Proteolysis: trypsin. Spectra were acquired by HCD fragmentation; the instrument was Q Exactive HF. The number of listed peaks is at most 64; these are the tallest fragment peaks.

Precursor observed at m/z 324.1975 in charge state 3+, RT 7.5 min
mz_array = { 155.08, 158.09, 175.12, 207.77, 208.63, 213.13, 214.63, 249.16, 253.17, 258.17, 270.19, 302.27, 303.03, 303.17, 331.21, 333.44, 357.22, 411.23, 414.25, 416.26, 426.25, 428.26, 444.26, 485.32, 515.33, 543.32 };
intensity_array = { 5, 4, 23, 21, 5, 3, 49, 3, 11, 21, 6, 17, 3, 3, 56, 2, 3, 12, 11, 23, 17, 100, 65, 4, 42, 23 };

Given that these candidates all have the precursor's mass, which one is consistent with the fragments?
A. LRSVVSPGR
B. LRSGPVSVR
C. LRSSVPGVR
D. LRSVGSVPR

Choice C (LRSSVPGVR).

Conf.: very strong, 99%
Fragment assignments:
int(PG) 155.08
y1-NH3 158.09
y1 175.12
y4 2+ 214.63
b2-NH3 253.17
b2 270.19
y3 331.21
b3 357.22
y4-NH3 411.23
a4 416.26
b4-H2O 426.25
y4 428.26
b4 444.26
a5 515.33
b5 543.32